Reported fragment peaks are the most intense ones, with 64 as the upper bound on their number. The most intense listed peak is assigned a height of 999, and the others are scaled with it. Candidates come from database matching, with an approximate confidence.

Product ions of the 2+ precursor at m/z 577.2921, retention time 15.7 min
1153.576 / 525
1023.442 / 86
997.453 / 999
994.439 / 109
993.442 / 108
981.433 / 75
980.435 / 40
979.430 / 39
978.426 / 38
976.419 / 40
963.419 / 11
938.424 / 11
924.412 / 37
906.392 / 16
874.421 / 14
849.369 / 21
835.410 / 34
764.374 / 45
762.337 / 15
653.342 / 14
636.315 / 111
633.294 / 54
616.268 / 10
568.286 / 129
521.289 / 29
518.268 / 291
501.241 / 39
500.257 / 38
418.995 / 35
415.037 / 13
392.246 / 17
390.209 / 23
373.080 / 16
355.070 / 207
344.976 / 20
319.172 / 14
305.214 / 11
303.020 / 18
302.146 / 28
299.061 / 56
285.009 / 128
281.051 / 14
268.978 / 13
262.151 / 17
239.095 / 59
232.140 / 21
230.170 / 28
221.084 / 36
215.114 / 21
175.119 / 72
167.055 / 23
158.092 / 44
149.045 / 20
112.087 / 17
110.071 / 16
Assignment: [TMTpro]-SEDQASGR
Confidence in the match: very strong, 99%
Modifications: a TMTpro tag on the N-terminus
Elemental formula: C39[13C]7H77N13[15N]2O19
Precursor error: +0.1 ppm
Backbone bonds with an ion: 7 of 7
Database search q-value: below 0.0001
From protein: Armadillo repeat containing, X-linked 4 (Armcx4, E9PWM3)
Measured neutral mass: 1152.570 Da
Stretches of unproven order: none
Identified fragments:
  1153.576 p
  518.268 y5
  568.286 p-H2O^2
  636.315 b3
  175.119 y1
  633.294 y6
  764.374 b4
  158.092 y1-NH3
  501.241 y5-NH3
  500.257 y5-H2O
  835.410 b5
  521.289 b2
  302.146 y3-NH3
  390.209 y4
  215.114 y2-NH3
  232.140 y2
  112.087 imm. R-NH3
  392.246 b1
  762.337 y7
  319.172 y3
  305.214 intact tag
  616.268 y6-NH3

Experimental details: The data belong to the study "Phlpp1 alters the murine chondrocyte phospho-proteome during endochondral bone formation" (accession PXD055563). The sample was prepared from Mus musculus. Recorded for this sample: material: chondrocytes; extract: total protein (unenriched); fraction: 06. The digest was prepared with trypsin. Instrument used: Orbitrap Fusion Lumos.